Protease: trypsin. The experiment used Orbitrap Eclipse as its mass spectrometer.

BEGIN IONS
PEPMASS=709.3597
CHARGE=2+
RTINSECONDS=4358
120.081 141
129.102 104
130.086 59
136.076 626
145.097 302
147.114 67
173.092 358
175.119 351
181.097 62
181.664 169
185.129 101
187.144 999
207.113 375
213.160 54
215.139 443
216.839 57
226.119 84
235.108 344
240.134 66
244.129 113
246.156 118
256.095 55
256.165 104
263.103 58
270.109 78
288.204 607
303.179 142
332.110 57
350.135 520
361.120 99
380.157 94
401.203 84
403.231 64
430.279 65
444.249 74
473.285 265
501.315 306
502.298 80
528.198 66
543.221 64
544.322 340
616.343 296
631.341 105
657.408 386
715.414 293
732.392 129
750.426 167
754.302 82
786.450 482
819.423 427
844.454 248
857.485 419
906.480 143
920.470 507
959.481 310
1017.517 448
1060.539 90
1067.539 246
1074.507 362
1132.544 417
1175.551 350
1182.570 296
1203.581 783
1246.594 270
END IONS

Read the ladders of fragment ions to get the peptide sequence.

Precursor m/z 709.3597, charge 2+, neutral mass 1416.705 Da.

From a start of water plus a proton (19.018), the y ions read from the C-terminal end:
y1 175.119: +156.101 = R
y2 246.156: +71.037 = A
y3 303.179: +57.023 = G
y5 473.285: +170.106 = a gap (could be A + V, or G + L/I, in either order)
y6 544.322: +71.037 = A
y7 657.408: +113.086 = L/I
y8 786.450: +129.042 = E
y9 857.485: +71.035 = A
y10 1017.517: +160.032 = C(+57.02)
y11 1132.544: +115.027 = D
y12 1203.581: +71.037 = A
From the last y ion to the whole peptide (MH+): 214.13 = a gap (could be L/I + T, in either order)

We read the b series from the N-terminus, starting from a proton (1.007):
b2 215.139: +214.132 = a gap (could be L/I + T, in either order)
b? 401.203: +186.064 = a gap (could be W, or A + D, or E + G, in either order)

What the steps support is [gap 214.132]ADC(+57.02)AELA[gap 170.106]GAR; they leave the rest open. Each L may be isoleucine.

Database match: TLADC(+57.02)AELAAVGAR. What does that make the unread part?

Gap 214.132 -> TL (214.132)
Gap 170.106 -> AV (170.106)
Its calculated mass is 1416.703 Da, and the precursor gives 1416.705.

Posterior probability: 99%
Ions assigned:
175.119 → y1
187.144 → a2
215.139 → b2
246.156 → y2
256.165 → int. LAA
303.179 → y3
361.120 → int. C(+57.02)AE
401.203 → b4
473.285 → y5
543.221 → b5-H2O
544.322 → y6
657.408 → y7
786.450 → y8
857.485 → y9
1017.517 → y10
1132.544 → y11
1203.581 → y12
Probably co-isolated: YADFTSTEVDIR, 2+, precursor 708.84. Ions: b2 235.108, y2 288.204, b3 350.135, y3 403.231, y4 502.298, y5 631.341, y6 732.392, y7 819.423, y8 920.470, y9 1067.539, y10 1182.570